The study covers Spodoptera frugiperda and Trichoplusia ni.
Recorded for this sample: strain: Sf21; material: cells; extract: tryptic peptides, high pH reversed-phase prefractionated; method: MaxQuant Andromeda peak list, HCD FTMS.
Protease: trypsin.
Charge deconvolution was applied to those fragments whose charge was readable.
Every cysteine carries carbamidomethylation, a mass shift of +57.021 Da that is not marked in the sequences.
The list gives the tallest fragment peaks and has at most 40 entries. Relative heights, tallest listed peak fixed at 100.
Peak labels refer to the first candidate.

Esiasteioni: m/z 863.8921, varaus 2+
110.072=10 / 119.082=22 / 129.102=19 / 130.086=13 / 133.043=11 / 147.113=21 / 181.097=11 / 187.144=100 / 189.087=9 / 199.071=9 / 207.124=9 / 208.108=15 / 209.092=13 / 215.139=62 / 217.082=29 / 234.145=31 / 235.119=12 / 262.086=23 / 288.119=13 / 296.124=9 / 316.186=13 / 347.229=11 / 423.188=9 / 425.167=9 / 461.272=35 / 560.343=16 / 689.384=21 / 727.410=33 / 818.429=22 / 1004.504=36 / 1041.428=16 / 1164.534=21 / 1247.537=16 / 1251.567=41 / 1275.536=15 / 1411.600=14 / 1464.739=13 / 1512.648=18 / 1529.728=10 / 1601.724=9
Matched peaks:
187.14,a2
215.14,b2
1251.57,y10
1004.50,y8
461.27,y4
234.15,y2
262.09,int TC
818.43,y7
689.38,y6
147.11,y1
1164.53,y9
129.10,y1-H2O
1512.65,y12
560.34,y5
1411.60,y11
316.19,b3
130.09,y1-NH3
347.23,y3
133.04,immonium C(cam)
Top candidate: TLTCSCWEEVNLSK
Match confidence: confident, 99%
Could also be: -
Modifications: only the fixed ones | Calculated monoisotopic mass: 1725.7702 Da | Error: -0.3 ppm | Bond coverage: 12 of 13 | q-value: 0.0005 | Protein's organism: Spodoptera frugiperda | Stretches of unproven order: T1-L2